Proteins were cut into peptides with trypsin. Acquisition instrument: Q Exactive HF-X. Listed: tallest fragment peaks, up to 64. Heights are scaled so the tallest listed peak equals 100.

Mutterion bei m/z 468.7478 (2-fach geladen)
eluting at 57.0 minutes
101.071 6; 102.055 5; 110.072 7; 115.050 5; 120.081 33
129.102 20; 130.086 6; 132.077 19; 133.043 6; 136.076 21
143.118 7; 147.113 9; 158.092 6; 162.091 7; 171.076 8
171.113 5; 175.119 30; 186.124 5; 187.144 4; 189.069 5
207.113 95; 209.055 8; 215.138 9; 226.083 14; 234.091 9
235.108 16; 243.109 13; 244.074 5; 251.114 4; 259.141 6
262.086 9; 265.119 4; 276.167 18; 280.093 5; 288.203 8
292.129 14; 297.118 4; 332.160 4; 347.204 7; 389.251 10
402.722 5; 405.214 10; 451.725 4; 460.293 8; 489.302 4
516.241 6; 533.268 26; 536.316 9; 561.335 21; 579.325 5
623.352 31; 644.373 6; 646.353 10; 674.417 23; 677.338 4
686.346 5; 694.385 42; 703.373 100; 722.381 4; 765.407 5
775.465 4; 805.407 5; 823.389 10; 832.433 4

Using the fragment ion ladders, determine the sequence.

Given a precursor m/z of 468.7478 and a charge of 2+, the neutral mass equals 935.481 Da.

The y series goes from the C-terminus, and its starting value is water plus a proton (19.018):
y1 175.119: +156.101 = R
y2 288.203: +113.084 = L/I
y3 389.251: +101.048 = T
y4 536.316: +147.065 = F
y5 623.352: +87.036 = S
y6 694.385: +71.033 = A
The whole peptide (MH+) lies 242.10 above the last y ion, matching perhaps N + Q (order unknown)

Together the steps give <242.10>ASFTLR, with each open stretch written as its mass. Read L as L or I.

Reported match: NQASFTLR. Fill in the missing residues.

NQ weighs 242.102, for the gap of 242.10.
Whole peptide: calculated 935.482 Da, measured 935.481.

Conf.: 0.99
Identified fragments:
175.119	y1
288.203	y2
389.251	y3
536.316	y4
623.352	y5
694.385	y6
243.109	b2
158.092	y1-NH3
402.722	y7-H2O++
226.083	b2-NH3
297.118	b3-NH3
101.071	immonium Q
120.081	immonium F